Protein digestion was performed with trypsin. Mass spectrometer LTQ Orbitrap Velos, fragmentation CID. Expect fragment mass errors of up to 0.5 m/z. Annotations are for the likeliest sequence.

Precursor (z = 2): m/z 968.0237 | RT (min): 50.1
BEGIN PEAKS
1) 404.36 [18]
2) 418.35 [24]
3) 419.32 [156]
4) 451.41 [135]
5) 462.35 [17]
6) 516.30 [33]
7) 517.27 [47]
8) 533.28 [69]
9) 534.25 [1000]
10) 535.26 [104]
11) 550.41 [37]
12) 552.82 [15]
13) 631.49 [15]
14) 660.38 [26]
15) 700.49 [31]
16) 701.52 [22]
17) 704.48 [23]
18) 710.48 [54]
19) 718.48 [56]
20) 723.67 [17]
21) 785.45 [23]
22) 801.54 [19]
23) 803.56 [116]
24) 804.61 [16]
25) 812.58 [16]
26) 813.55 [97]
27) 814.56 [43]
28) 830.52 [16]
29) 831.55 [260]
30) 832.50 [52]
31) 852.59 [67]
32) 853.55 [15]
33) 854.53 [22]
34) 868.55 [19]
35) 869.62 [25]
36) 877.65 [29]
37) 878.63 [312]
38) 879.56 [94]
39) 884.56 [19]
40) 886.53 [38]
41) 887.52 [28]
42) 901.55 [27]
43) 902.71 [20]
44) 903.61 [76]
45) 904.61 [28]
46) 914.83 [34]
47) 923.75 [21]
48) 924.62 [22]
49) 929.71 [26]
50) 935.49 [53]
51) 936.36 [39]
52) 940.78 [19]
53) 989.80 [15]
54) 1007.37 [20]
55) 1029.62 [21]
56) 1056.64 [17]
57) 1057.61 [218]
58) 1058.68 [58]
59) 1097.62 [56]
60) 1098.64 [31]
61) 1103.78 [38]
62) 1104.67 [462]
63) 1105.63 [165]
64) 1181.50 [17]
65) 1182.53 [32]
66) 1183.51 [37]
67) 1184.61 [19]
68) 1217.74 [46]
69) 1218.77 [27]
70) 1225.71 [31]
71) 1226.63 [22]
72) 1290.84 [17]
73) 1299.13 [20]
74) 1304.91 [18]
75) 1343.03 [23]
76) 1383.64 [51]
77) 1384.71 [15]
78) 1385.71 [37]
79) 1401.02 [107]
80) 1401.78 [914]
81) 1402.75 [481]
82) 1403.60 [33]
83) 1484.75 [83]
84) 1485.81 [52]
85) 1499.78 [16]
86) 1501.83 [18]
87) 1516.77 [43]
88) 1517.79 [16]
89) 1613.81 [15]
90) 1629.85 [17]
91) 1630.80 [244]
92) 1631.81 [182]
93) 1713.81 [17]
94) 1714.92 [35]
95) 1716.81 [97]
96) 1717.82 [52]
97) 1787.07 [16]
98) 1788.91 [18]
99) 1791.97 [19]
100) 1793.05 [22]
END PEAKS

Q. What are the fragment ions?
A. 451.41 y1; 550.41 y2; 710.48 y3; 878.63 y5; 1104.67 y7; 1217.74 y8; 1401.78 y10; 1516.77 y11; 419.32 b1; 534.25 b2; 718.48 b4; 831.55 b5; 1057.61 b7; 1225.71 b9; 1385.71 b10; 1484.75 b11; 516.30 b2-H2O; 517.27 b2-NH3; 700.49 b4-H2O; 813.55 b5-H2O; 803.56 a5; 1029.62 a7; 535.26 b2 iso1; 832.50 b5 iso1; 879.56 y5 iso1; 1058.68 b7 iso1; 1105.63 y7 iso1; 1218.77 y8 iso1; 1226.63 b9 iso1; 1402.75 y10 iso1; 1485.81 b11 iso1; 1517.79 y11 iso1

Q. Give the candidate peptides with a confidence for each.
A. (+304.21)-NDPSLPEPAC(+57.02)VK(+304.21)
Assignment confidence: 99%
Lower-ranked matches: none found

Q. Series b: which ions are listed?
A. b1, b2, b4, b5, b7, b9, b10 and b11.

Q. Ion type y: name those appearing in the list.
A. y1, y2, y3, y5, y7, y8, y10 and y11.

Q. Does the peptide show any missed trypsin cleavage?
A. No missed sites.